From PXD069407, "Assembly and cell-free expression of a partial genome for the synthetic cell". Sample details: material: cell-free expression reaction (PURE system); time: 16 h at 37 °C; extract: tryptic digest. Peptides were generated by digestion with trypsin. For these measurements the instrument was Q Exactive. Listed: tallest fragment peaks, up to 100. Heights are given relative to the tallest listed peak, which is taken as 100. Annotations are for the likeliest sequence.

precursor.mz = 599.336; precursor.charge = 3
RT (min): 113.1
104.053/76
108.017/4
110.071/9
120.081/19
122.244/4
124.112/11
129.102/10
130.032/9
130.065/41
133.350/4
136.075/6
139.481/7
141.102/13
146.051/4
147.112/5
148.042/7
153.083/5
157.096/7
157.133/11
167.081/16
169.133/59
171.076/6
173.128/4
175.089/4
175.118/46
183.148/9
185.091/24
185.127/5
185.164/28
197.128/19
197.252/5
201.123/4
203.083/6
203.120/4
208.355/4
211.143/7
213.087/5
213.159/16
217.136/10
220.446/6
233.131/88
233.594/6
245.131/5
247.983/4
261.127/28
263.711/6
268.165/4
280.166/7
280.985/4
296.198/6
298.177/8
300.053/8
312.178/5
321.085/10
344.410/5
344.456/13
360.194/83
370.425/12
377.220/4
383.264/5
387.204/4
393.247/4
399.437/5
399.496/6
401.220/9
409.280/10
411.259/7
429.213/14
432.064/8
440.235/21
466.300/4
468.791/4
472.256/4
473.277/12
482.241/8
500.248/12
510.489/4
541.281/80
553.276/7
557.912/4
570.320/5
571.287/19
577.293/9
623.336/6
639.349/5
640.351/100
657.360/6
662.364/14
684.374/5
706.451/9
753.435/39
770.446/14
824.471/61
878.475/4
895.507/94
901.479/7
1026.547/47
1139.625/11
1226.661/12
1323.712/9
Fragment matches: y1 175.118 | y2 312.178 | y3 440.235 | y4 541.281 | y5 640.351 | y6 753.435 | y6^2 377.220 | y7 824.471 | y8 895.507 | y9 1026.547 | y10 1139.625 | y10^2 570.320 | y11 1226.661 | y12 1323.712 | y12^2 662.364 | b2 261.127 | b3 360.194 | b4 473.277 | b6 657.360 | b7 770.446 | b8 901.479 | y8-NH3 878.475 | b2-CH4SO 197.128 | b3-CH4SO 296.198 | b4-CH4SO 409.280 | b6-H2O 639.349 | b7-CH4SO 706.451 | a2 233.131 | int(PS-CO) 157.096 | int(AI-CO) 157.133 | int(PS-H2O) 167.081 | int(SL-CO) 173.128 | int(MA-CO) 175.089 | int(LP-CO) 183.148 | int(PS) 185.091 | int(AI) 185.127 | int(LV-CO) 185.164 | int(SL) 201.123 | int(MA) 203.083 | int(LP) 211.143 | int(LV) 213.159 | int(LM-CO) 217.136 | int(LM) 245.131 | int(LPS-H2O) 280.166 | int(LPS) 298.177 | int(LMAA) 387.204 | int(LPSL) 411.259 | int(PSLM) 429.213 | int(PSLMA) 500.248 | int(PSLMAA) 571.287 | Imm-M 104.053 | Imm-H 110.071
Peptide candidates: {"M(+15.99)LVLPSLMAAIVTQHR": 0.99}
Molecular formula: C79H138N22O21S2; Intensity explained: 74%; Bond coverage: 14 of 15; Specificity: one end was not made by the enzyme; Residues the ladder does not order: M1-L2